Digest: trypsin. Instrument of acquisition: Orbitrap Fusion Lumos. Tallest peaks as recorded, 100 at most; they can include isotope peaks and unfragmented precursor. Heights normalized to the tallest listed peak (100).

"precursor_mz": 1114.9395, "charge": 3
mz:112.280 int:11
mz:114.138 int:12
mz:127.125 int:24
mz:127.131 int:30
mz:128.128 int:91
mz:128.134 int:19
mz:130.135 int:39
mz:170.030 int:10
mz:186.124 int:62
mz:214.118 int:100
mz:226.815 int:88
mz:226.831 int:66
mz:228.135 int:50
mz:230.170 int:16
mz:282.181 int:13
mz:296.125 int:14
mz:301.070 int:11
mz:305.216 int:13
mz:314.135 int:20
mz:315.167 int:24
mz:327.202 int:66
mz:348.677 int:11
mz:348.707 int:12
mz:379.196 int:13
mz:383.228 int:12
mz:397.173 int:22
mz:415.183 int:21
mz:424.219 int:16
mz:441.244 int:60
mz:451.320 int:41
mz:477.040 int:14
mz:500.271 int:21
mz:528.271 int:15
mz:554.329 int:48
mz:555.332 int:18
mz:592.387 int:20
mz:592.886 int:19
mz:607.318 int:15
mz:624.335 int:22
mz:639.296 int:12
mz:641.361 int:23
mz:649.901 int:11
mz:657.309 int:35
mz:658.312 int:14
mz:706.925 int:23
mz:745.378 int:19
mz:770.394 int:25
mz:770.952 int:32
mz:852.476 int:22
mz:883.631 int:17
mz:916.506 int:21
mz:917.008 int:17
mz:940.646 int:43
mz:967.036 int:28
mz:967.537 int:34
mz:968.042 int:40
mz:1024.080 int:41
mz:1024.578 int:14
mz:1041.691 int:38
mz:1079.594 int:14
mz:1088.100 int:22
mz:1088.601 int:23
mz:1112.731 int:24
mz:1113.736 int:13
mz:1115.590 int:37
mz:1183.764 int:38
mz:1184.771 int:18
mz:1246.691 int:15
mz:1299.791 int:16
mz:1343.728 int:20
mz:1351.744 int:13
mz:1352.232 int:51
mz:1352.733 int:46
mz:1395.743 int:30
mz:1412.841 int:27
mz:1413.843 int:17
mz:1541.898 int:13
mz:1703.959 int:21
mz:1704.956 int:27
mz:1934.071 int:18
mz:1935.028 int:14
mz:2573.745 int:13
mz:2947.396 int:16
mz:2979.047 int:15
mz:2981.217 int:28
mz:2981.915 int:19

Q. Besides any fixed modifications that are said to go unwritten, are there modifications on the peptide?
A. Yes, it has a TMTpro tag on K24 and a TMTpro tag on K25.

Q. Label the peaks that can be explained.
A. 451.32 (y1), 883.63 (y2), 940.65 (y3), 1041.69 (y4), 1112.73 (y5), 1183.76 (y6), 592.39 (y6^2), 649.90 (y7^2), 1412.84 (y8), 706.93 (y8^2), 770.95 (y9^2), 1703.96 (y10), 852.48 (y10^2), 916.51 (y11^2), 967.04 (y12^2), 1088.10 (y14^2), 1351.74 (y19^2), 214.12 (b2), 327.20 (b3), 441.24 (b4), 554.33 (b5), 641.36 (b6), 1079.59 (y14-NH3^2), 424.22 (b4-NH3), 624.34 (b6-NH3), 186.12 (a2), 228.14 (int(LN)), 296.13 (int(PDT-H2O)), 314.14 (int(PDT)), 315.17 (int(NLS)), 415.18 (int(PDTT)), 528.27 (int(PDTTI)), 657.31 (int(PDTTIE)), 305.22 (tag ion), 127.13 (reporter), 127.13 (reporter), 128.13 (reporter), 128.13 (reporter), 130.14 (reporter), 555.33 (b5 M+1), 592.89 (y6^2 M+1), 658.31 (int(PDTTIE) M+1), 917.01 (y11^2 M+1), 967.54 (y12^2 M+1), 968.04 (y12^2 M+2), 1088.60 (y14^2 M+1), 1113.74 (y5 M+1), 1184.77 (y6 M+1), 1413.84 (y8 M+1), 1704.96 (y10 M+1)

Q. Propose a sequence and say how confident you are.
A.
1. NVLNLSPDTTIEITQYQNDAATGK(+304.21)K(+304.21) | 99%

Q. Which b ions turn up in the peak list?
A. b2, b3, b4, b5 and b6.

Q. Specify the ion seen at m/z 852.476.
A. The peak at m/z 852.476 belongs to y10^2, i.e. the last 10 residues (YQNDAATGKK), charge 2+.

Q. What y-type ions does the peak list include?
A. y1, y2, y3, y4, y5, y6, y7, y8, y9, y10, y11, y12, y14 and y19.